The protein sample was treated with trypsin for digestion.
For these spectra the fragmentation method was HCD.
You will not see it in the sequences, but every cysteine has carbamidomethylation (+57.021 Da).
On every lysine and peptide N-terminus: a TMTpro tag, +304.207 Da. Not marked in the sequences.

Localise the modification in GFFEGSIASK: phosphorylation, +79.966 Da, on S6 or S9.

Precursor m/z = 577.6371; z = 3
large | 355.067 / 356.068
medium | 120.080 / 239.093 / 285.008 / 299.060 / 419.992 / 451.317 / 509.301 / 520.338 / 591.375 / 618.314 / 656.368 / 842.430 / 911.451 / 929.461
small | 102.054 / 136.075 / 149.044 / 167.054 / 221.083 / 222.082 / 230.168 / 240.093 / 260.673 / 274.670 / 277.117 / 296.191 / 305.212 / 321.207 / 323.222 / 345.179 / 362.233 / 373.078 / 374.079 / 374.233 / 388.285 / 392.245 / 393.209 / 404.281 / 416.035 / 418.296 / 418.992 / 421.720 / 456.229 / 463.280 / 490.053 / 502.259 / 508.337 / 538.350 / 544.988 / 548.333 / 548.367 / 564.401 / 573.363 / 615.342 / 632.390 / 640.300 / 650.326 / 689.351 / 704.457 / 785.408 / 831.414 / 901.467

y3²⁺ at 345.179, y2 at 618.314 and y3 at 689.351 will fit S9 but will not fit S6. site: S9 | peptide: GFFEGSIAS[+79.9663]K.

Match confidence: very strong
Assignments:
immonium E 102.054
immonium F 120.080
y2-H3PO4²⁺ 260.673
y3-H3PO4²⁺ 296.191
intact tag 305.212
y3²⁺ 345.179
b1 362.233
y4-NH3²⁺ 393.209
y1 451.317
b2 509.301
y2-H3PO4 520.338
y3-H3PO4 591.375
y2 618.314
b3 656.368
y3 689.351
y4-H3PO4 704.457
b4 785.408
b5 842.430
a6 901.467
b6-H2O 911.451
b6 929.461